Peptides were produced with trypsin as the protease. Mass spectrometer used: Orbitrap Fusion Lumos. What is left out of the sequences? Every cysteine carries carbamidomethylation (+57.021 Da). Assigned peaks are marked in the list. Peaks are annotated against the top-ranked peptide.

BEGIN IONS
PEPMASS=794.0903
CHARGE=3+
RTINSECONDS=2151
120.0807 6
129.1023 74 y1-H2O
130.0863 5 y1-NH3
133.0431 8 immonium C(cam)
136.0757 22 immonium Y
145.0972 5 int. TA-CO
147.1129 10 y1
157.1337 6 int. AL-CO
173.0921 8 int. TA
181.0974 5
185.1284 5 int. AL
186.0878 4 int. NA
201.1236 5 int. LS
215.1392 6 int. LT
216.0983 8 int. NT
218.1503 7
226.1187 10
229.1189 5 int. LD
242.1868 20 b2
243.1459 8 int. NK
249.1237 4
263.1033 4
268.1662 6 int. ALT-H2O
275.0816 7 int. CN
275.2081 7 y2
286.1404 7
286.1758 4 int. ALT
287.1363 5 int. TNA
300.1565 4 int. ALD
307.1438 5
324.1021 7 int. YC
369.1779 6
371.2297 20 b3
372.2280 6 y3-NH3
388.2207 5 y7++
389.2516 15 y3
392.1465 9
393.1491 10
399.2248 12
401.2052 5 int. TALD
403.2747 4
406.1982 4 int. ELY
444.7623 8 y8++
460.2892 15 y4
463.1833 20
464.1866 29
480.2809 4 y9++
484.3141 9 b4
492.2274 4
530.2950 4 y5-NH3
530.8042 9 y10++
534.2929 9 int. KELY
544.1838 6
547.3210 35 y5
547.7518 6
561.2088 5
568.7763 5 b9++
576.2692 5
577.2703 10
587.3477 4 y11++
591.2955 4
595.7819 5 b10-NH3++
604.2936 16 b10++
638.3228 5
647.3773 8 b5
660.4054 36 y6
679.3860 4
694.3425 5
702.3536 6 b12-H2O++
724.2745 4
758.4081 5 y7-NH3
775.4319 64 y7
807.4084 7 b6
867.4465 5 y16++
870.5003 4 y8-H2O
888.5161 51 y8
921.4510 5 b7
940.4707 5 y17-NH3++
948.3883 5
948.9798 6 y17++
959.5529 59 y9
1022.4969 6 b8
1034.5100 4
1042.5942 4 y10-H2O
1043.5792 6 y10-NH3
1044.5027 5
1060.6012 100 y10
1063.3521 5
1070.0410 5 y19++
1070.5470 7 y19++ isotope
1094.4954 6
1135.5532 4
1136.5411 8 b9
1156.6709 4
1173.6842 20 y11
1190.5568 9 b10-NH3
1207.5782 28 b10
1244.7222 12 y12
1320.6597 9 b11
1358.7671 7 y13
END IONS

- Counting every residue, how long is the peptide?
  Number of residues: 21.

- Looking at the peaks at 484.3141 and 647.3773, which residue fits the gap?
  The distance between the peaks is 163.0632, which fits the residue mass of tyrosine (Y), 163.0633.

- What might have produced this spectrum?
  LKELYCNTNALTALDLSANKK (0.99)

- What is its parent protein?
  Leucine rich repeat protein (PIOMA14_I_1926, A0A0T7AN74), residues 581 to 601 (not unique: other genes encoding it, 9).

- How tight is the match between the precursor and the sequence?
  Compared with the calculated m/z (794.0895), the error amounts to +1.0 ppm.

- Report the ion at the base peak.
  m/z 1060.6012 is assigned as y10, that is, the last 10 residues (TALDLSANKK), charge 1+.

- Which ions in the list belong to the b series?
  b2, b3, b4, b5, b6, b7, b8, b9, b10 and b11.